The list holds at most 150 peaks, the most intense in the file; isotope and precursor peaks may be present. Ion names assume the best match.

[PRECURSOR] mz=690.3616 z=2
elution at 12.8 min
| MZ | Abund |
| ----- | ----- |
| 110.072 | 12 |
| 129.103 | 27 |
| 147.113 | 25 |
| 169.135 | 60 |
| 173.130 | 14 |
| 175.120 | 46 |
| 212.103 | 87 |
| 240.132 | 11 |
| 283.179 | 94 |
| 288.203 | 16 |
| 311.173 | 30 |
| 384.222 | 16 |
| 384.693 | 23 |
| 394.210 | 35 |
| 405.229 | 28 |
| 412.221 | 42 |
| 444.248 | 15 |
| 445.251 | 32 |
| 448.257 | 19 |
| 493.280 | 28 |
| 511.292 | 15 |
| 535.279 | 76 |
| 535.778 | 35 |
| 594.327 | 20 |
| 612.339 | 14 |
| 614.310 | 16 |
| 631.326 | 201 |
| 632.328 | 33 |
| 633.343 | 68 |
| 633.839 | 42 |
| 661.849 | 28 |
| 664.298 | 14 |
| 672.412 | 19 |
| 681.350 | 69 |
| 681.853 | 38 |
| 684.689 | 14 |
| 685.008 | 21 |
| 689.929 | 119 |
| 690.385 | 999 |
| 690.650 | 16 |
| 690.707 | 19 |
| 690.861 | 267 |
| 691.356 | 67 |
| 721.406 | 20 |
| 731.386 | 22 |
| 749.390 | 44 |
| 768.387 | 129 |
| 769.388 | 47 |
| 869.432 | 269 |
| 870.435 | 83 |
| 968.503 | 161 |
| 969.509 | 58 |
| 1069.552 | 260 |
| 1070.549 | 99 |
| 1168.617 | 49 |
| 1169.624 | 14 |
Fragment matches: 175.120 is y(1), 405.229 is y(3), 631.326 is y(5), 768.387 is y(6), 384.693 is y(6)²⁺, 869.432 is y(7), 968.503 is y(8), 1069.552 is y(9), 535.279 is y(9)²⁺, 1168.617 is y(10), 633.343 is y(11)²⁺, 661.849 is y(12)²⁺, 212.103 is b(3), 311.173 is b(4), 412.221 is b(5), 511.292 is b(6), 612.339 is b(7), 749.390 is b(8), 394.210 is b(5)-H2O, 493.280 is b(6)-H2O, 594.327 is b(7)-H2O, 731.386 is b(8)-H2O, 283.179 is a(4), 721.406 is a(8), 681.350 is precursor-H2O²⁺, 110.072 is immonium H, 535.778 is y(9)²⁺+i, 632.328 is y(5)+i, 633.839 is y(11)²⁺+i, 681.853 is precursor-H2O²⁺+i, 769.388 is y(6)+i, 870.435 is y(7)+i, 969.509 is y(8)+i, 1070.549 is y(9)+i, 1169.624 is y(10)+i
Best match: GGPVTVTHPEMVR (prob. 99%)
Mass error: +4.3 ppm | Cleavages seen: 10 of 12 | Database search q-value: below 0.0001 | Measured neutral mass: 1378.709 Da | Stretches of unproven order: P9-E10, M11-V12

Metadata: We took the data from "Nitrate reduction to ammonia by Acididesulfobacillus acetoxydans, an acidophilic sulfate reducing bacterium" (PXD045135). Organism: Acididesulfobacillus acetoxydans. The sample: strain: DSM 29876; material: cells; medium: anoxic basal medium with glycerol and yeast extract; time: mid-exponential phase; treatment: nitrate as electron acceptor (20 mM nitrate). Protease: trypsin. Setup: Orbitrap Exploris 480, HCD.